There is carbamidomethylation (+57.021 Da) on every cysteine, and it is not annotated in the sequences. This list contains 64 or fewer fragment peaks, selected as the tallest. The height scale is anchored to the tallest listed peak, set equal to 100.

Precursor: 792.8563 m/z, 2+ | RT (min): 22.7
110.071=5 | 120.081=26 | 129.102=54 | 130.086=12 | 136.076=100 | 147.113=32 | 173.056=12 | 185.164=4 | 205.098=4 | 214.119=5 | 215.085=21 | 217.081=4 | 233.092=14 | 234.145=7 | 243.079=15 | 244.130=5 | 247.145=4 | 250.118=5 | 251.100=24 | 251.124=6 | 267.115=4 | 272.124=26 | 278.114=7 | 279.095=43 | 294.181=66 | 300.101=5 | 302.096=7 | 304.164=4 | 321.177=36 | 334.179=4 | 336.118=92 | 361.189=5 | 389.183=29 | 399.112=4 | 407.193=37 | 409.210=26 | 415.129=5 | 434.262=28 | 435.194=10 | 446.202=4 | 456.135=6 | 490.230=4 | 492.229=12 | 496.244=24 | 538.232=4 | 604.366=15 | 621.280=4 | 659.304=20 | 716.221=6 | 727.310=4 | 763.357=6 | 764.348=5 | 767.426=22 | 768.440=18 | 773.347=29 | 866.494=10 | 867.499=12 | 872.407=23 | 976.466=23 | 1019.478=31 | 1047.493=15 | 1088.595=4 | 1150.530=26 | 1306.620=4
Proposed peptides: {"YDGVMFVDYSNFK": "very high"}
PTMs: none; Calculated monoisotopic mass: 1583.6966 Da; Precursor error: +0.9 ppm; Matched intensity: 58%; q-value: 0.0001; Neutral mass: 1583.698 Da
Fragment annotation:
110.071=5 = unknown | 120.081=26 = imm F | 129.102=54 = y1-H2O | 130.086=12 = y1-NH3 | 136.076=100 = imm Y | 147.113=32 = y1 | 173.056=12 = DG internal | 185.164=4 = unknown | 205.098=4 = unknown | 214.119=5 = unknown | 215.085=21 = unknown | 217.081=4 = unknown | 233.092=14 = unknown | 234.145=7 = unknown | 243.079=15 = unknown | 244.130=5 = unknown | 247.145=4 = FV internal | 250.118=5 = unknown | 251.100=24 = a2 | 251.124=6 = unknown | 267.115=4 = unknown | 272.124=26 = DGV internal | 278.114=7 = unknown | 279.095=43 = b2 | 294.181=66 = y2 | 300.101=5 = unknown | 302.096=7 = unknown | 304.164=4 = unknown | 321.177=36 = unknown | 334.179=4 = unknown | 336.118=92 = b3 | 361.189=5 = unknown | 389.183=29 = unknown | 399.112=4 = unknown | 407.193=37 = a4 | 409.210=26 = unknown | 415.129=5 = unknown | 434.262=28 = unknown | 435.194=10 = b4 | 446.202=4 = unknown | 456.135=6 = unknown | 490.230=4 = unknown | 492.229=12 = unknown | 496.244=24 = unknown | 538.232=4 = unknown | 604.366=15 = unknown | 621.280=4 = unknown | 659.304=20 = unknown | 716.221=6 = unknown | 727.310=4 = unknown | 763.357=6 = unknown | 764.348=5 = unknown | 767.426=22 = unknown | 768.440=18 = unknown | 773.347=29 = y6 | 866.494=10 = unknown | 867.499=12 = unknown | 872.407=23 = y7 | 976.466=23 = unknown | 1019.478=31 = y8 | 1047.493=15 = unknown | 1088.595=4 = unknown | 1150.530=26 = y9 | 1306.620=4 = y11

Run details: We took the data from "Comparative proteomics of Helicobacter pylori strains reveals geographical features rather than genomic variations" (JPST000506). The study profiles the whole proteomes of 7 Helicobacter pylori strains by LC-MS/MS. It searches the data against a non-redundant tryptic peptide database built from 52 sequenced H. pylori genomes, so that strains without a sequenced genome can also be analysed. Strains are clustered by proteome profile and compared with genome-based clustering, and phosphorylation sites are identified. Sample conditions: organism: Helicobacter pylori. Enzyme: trypsin.